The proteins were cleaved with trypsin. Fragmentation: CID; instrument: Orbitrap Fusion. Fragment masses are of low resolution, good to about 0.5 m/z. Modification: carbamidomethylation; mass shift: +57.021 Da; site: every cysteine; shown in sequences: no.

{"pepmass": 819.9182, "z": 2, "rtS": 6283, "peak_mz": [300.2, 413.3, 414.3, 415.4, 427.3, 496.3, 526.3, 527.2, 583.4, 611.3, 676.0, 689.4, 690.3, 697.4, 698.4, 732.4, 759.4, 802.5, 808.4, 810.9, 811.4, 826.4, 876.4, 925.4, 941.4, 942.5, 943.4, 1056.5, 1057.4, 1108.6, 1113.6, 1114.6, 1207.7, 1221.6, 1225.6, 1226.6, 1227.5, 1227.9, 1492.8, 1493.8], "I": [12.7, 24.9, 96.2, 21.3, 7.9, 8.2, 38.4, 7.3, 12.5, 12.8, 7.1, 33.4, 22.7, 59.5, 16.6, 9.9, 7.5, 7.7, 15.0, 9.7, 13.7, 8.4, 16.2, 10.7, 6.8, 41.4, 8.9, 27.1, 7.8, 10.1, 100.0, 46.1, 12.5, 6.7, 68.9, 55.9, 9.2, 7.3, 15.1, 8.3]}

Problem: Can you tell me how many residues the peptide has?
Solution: 15 residues.

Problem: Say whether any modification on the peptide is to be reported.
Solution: No modifications to list.

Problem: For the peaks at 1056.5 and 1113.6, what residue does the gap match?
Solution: Gap 57.1: glycine (G), residue mass 57.0.

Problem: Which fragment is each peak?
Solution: b3 (300.2); b4 (413.3); y4 (414.3); y4 iso1 (415.4); b5 (526.3); b5 iso1 (527.2); b6 (583.4); y6 (697.4); b7 (698.4); y7-H2O (808.4); precursor-H2O²⁺ (810.9); y7 (826.4); y8 (941.4); b9 (942.5); b9 iso1 (943.4); y9 (1056.5); y9 iso1 (1057.4); y10 (1113.6); y10 iso1 (1114.6); b11-H2O (1207.7); b11 (1225.6); y11 (1226.6); y11 iso1 (1227.5); b14 (1492.8); b14 iso1 (1493.8)

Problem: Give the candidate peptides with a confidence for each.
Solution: AVELLGDDEPWPGLK
Probability: 99%

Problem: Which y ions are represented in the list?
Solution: y4, y6, y7, y8, y9, y10 and y11.

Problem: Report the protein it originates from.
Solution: DUF1995 domain-containing protein (AB1Y20_000590, A0AB34K5A6), residues 147 to 161.

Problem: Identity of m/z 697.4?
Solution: Peak m/z 697.4 -> y6: the last 6 residues (PWPGLK), charge 1+.